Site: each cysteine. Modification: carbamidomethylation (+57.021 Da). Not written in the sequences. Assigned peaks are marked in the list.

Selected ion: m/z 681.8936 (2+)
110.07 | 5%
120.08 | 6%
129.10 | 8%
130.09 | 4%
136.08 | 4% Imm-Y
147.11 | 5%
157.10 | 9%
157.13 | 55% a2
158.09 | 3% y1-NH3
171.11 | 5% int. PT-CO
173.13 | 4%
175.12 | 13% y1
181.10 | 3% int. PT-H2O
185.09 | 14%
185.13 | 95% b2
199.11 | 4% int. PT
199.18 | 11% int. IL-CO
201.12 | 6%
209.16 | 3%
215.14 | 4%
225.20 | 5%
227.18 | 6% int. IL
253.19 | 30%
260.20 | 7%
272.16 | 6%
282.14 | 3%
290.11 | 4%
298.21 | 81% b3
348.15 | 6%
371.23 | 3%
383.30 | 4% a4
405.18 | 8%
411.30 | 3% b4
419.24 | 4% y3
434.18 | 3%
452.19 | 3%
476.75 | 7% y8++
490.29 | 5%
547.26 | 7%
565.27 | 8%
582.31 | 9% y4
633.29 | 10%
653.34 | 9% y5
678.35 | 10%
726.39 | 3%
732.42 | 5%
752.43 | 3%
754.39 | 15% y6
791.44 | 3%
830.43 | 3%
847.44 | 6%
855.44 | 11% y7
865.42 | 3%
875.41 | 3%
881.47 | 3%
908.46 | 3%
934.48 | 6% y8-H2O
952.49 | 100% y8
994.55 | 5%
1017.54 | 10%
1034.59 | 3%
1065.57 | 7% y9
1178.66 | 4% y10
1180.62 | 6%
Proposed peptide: AILLPTTAYMLR, high
Mods: none
Molecular formula: C63H107N15O16S
Theoretical neutral mass: 1361.7741 Da
Error: -1.1 ppm
Intensity explained: 65%
From protein: Probable imidazolonepropionase (AMDHD1, Q96NU7)
Taxon: Homo sapiens
Measured neutral mass: 1361.773 Da
Order not shown by the fragments: A1-I2, M10-L11

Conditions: The sample was sourced from Homo sapiens. Peptides were fragmented with HCD.